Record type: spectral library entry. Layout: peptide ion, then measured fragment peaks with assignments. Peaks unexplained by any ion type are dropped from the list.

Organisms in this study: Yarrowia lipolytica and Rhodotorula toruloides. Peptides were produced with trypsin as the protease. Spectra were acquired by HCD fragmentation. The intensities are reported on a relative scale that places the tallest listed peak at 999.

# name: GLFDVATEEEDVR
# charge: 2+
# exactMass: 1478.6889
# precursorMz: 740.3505
mass/charge,Height,Annotation
120.080,304,imm F
143.117,168,a2
171.112,76,b2
175.118,75,y1
263.101,131,FD internal
274.186,169,y2
318.180,92,b3
433.207,211,b4
504.283,62,a5
514.262,38,b5-H2O
532.277,74,b5
647.299,135,y5
776.341,173,y6
877.388,486,y7
930.416,78,y8-H2O
948.424,999,y8
1047.493,241,y9
1144.501,42,y10-H2O
1162.519,285,y10
1309.583,122,y11
$$$$
Certainty: near certain, 99%

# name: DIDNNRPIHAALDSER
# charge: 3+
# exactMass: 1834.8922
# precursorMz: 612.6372
mass/charge,Height,Annotation
110.071,393,imm H
175.118,387,y1
201.123,719,a2
391.194,214,y3
506.222,110,y4
538.270,395,b9(2+)
573.789,144,b10(2+)
574.298,176,y15(3+)
606.637,208,parent-H2O(3+)
609.307,133,b11(2+)
619.308,131,y5
690.349,423,y6
746.891,269,y13(2+)
761.385,466,y7
795.880,177,y14-NH3(2+)
804.406,999,y14(2+)
898.451,99,y8
938.482,244,b8
$$$$
Certainty: near certain, 99%

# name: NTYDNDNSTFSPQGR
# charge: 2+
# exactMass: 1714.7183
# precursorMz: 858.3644
mass/charge,Height,Annotation
136.074,272,imm Y
188.102,208,a2
216.096,273,b2
232.140,154,y2
361.150,122,b3-H2O
457.251,999,y4
544.283,782,y5
673.331,290,y6-H2O
691.349,363,y6
792.395,369,y7
879.432,418,y8
993.476,247,y9
1108.508,235,y10
1222.550,314,y11
1337.568,608,y12
1500.625,261,y13
$$$$
Certainty: near certain, 99%